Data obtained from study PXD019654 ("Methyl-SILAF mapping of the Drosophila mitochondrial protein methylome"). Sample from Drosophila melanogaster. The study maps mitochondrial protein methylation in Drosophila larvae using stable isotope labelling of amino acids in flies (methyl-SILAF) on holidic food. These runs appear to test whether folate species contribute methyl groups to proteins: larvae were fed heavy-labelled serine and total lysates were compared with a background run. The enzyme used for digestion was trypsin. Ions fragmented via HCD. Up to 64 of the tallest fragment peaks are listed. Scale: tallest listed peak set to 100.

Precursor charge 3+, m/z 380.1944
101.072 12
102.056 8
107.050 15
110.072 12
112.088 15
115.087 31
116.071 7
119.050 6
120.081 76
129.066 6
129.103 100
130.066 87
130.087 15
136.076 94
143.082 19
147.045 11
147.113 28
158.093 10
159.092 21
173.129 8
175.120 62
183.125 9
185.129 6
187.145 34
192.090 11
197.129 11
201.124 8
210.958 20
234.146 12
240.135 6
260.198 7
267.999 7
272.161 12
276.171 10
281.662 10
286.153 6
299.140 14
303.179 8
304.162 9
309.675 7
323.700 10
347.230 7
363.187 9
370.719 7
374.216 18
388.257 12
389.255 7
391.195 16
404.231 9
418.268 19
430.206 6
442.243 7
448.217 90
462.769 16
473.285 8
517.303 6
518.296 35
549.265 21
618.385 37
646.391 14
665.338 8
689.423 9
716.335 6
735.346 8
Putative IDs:
* FKQWTGSER (confidence 0.99)
Chemical formula: C51H75N15O15
Theoretical neutral mass: 1137.5567 Da
Error: +4.1 ppm
Matched intensity: 31%
Bonds covered: 7 of 8
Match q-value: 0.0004
Measured neutral mass: 1137.561 Da
Marked peaks: y4 at 448.217; immonium F at 120.081; y1 at 175.120; y5 at 549.265; immonium W at 159.092; y3 at 391.195; immonium R-NH3 at 112.088; immonium Q at 101.072; y1-NH3 at 158.093; b2 at 276.171; y2 at 304.162; b3 at 404.231; immonium E at 102.056; y6 at 735.346; y2-H2O at 286.153; y4-H2O at 430.206
Probable co-eluting peptide: AASIALSK/2 at m/z 380.73, with b2 at 143.082; y1 at 147.113; y2 at 234.146; y3 at 347.230; y4 at 418.268; y6 at 618.385; y7 at 689.423